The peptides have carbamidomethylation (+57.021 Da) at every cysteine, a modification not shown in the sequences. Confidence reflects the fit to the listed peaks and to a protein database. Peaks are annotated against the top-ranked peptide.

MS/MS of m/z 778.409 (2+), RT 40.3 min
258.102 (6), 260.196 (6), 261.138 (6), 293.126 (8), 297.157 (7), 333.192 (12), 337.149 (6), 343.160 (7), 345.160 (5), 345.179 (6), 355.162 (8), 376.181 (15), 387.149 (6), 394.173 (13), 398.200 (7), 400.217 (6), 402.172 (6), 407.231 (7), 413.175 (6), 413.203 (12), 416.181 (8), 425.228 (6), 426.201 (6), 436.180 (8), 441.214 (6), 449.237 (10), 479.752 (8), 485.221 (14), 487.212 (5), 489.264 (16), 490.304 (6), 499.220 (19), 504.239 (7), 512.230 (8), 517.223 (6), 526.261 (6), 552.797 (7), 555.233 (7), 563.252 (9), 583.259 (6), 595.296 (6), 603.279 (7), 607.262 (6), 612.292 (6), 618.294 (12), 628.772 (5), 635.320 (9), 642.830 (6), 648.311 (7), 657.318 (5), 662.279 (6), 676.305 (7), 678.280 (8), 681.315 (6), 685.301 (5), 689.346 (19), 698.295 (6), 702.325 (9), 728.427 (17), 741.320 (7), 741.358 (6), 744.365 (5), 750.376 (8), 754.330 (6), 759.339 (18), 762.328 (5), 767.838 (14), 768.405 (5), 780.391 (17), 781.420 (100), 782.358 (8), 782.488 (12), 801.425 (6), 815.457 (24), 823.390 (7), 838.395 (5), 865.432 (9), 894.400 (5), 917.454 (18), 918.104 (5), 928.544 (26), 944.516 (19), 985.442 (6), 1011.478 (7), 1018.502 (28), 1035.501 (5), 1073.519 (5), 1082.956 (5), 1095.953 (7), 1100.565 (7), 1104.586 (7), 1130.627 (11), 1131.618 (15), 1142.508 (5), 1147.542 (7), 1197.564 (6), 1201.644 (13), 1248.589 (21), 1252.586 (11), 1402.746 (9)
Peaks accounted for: y2 +LK = 260.196, y8 = 944.516, y10 +SV = 1130.627, y11 +A = 1201.644, b4 = 355.162, b5 +A = 426.201, b7 +SV = 612.292, b12 = 1197.564, b4-H2O = 337.149, a5 = 398.200
Assignment: GPAEASVDAVHYVLK
Confidence: 0.90
Molecular formula: C70H110N18O22; Bonds covered: 5 of 14; Residues the ladder does not order: G1-E4, S6-V7, D8-Y12, L14-K15

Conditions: The sample under study is from Arabidopsis thaliana. The study asks how the kinetochore protein KNL2 is degraded in Arabidopsis and tests the role of the APC/C ubiquitin ligase. Tagged KNL2 was affinity-purified from Arabidopsis suspension cells, and the co-purified proteins were identified by gel-based LC-MS/MS to find interaction partners, including ubiquitin-pathway proteins. The sample: extract: IgG bead affinity purification, in-gel tryptic digest. Protease for the digest: trypsin. The mass spectrometer used for acquisition was maXis.